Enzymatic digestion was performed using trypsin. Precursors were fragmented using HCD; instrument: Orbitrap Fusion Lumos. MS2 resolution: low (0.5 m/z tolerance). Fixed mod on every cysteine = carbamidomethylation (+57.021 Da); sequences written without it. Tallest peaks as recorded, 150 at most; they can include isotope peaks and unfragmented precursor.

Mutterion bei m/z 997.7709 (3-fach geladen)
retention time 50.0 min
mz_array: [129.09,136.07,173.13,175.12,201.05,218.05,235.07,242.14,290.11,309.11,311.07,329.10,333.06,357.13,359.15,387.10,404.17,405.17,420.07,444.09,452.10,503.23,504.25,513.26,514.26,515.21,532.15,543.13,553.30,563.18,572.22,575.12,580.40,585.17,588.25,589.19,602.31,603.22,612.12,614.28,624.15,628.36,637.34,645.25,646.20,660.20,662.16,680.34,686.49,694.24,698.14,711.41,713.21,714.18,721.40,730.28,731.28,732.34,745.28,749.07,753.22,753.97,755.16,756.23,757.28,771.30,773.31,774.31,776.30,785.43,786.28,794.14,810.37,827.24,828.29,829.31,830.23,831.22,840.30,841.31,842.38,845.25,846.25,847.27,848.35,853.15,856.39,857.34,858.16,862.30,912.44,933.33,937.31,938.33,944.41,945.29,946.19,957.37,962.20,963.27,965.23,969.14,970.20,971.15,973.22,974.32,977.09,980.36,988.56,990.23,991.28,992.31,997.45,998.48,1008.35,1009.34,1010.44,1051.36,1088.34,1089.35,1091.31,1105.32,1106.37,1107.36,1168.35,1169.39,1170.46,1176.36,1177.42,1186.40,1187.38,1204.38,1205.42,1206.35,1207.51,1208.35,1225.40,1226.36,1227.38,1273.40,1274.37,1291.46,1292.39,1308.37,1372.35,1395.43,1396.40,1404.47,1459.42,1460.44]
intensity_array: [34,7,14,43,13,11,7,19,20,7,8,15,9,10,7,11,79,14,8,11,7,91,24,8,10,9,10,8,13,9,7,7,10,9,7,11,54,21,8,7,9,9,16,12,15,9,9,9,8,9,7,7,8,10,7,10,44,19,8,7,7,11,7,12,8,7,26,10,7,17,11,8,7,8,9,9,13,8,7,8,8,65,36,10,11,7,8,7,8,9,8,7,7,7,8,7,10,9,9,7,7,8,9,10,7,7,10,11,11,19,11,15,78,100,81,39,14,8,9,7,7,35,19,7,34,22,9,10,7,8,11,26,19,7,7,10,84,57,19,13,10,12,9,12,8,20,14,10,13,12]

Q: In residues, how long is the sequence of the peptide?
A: The peptide is 26 residues long.

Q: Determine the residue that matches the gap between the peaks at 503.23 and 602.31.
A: Difference 99.08, in line with valine (V) (residue mass 99.07).

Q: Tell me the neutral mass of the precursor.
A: From (m/z − 1.00728) × 3 we get 2990.291 Da.

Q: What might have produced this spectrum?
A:
* IKDSSNQGCDVSLQSM(ox)GCYNEVVNDR	confident

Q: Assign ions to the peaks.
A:
136.07,Imm-Y
175.12,y1
242.14,b2
290.11,y2
329.10,a3
357.13,b3
387.10,b7^2+ or y3-NH3
404.17,y3
405.17,y3 13C
444.09,b4
503.23,y4
504.25,y4 13C
553.30,b10^2+
602.31,y5
603.22,y5 13C
645.25,b6
646.20,b12^2+
731.28,y6
732.34,y6 13C
756.23,b7-NH3
773.31,b7
774.31,b7 13C
810.37,b15^2+
830.23,b8
831.22,b8 13C
845.25,y7
846.25,y7 13C
912.44,b17^2+
973.22,b9-NH3
990.23,b9
991.28,b9 13C
1008.35,y8
1009.34,y8 13C
1088.34,b10-NH3
1089.35,b10-NH3 13C
1105.32,b10
1106.37,b10 13C
1168.35,y9
1169.39,y9 13C
1186.40,b11-H2O or b21-H2O^2+
1204.38,b11
1205.42,b11 13C
1225.40,y10
1226.36,y10 13C
1291.46,b12
1292.39,b12 13C
1372.35,y11
1404.47,b13
1459.42,y12
1460.44,y12 13C

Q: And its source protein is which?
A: WSC domain-containing protein (A0A913XL14), residues 277 to 302.

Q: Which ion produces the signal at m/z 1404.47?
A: m/z 1404.47 is identified as b13, representing the first 13 residues (IKDSSNQGCDVSL), charge 1+.

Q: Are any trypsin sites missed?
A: Missed cleavage count: 1; located after K2.